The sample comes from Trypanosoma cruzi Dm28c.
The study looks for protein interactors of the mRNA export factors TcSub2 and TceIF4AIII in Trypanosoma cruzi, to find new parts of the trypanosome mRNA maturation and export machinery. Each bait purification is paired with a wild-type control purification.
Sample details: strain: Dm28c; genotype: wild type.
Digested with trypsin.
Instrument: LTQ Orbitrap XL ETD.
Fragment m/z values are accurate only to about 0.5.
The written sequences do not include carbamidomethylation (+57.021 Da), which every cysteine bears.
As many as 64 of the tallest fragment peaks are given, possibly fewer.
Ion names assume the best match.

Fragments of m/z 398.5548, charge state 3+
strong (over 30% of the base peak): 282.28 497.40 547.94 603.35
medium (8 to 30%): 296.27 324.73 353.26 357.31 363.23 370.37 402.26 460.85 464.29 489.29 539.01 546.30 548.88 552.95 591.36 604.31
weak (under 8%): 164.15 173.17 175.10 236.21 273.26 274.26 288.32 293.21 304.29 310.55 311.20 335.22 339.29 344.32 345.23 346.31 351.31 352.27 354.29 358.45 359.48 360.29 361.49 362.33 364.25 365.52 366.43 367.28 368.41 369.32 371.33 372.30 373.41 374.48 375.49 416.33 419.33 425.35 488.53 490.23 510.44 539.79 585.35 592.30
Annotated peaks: 547.94 y11++; 603.35 y7; 497.40 y10++; 296.27 b5++; 353.26 b7++; 324.73 b6++; 546.30 y6; 539.01 y11-H2O++; 489.29 y5; 604.31 y7 iso1; 460.85 b10++; 591.36 b5; 357.31 b3; 402.26 y4; 345.23 y3; 175.10 y1; 490.23 y5 iso1; 592.30 b5 iso1
Candidate: VTRPHGGSGAVR
Confidence: 0.99
Modified residues: none
Calculated monoisotopic mass: 1192.6425 Da
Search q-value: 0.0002
Protein's organism: Trypanosoma cruzi
Order not shown by the fragments: P4-H5